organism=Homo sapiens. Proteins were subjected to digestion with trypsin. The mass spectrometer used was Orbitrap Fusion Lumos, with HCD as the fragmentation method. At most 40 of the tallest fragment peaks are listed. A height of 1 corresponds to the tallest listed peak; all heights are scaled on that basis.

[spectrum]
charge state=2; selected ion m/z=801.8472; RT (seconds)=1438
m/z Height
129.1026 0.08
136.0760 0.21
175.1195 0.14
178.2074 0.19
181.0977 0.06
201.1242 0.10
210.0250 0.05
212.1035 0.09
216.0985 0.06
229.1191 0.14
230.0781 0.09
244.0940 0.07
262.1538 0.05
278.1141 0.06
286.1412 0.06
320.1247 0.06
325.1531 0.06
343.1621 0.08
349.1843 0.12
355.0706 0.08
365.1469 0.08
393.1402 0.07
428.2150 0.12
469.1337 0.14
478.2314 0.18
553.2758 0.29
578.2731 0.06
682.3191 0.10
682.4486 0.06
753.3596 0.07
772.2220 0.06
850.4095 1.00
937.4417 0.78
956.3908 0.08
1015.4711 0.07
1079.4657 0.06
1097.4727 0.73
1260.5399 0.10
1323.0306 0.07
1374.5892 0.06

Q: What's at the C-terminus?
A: R = arginine.

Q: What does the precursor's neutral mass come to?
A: Take the m/z, subtract 1.00728, multiply what remains by 2, and you get 1601.680 Da.

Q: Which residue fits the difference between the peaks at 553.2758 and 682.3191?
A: Delta = 129.0433; match: glutamate (E) (residue mass 129.0426).

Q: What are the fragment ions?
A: [(850.4095, "y8"), (937.4417, "y9"), (1097.4727, "y10"), (553.2758, "y5"), (136.0760, "immonium Y"), (229.1191, "b2"), (175.1195, "y1"), (349.1843, "y3"), (1260.5399, "y11"), (682.3191, "y6"), (201.1242, "a2"), (230.0781, "DGG internal"), (343.1621, "b4"), (753.3596, "y7"), (393.1402, "DGGY internal"), (278.1141, "GGY internal"), (1079.4657, "y10-H2O"), (1374.5892, "y13"), (286.1412, "b3"), (325.1531, "b4-H2O"), (262.1538, "y2")]

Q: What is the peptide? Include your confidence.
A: LDGGYC[+57.0215]SPAEGFSSR (confident, 99%)

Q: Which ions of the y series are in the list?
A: y1, y2, y3, y5, y6, y7, y8, y9, y10, y11 and y13.

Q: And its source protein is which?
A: Histone-lysine N-methyltransferase SETD5 (SETD5, Q9C0A6), residues 1014 to 1028.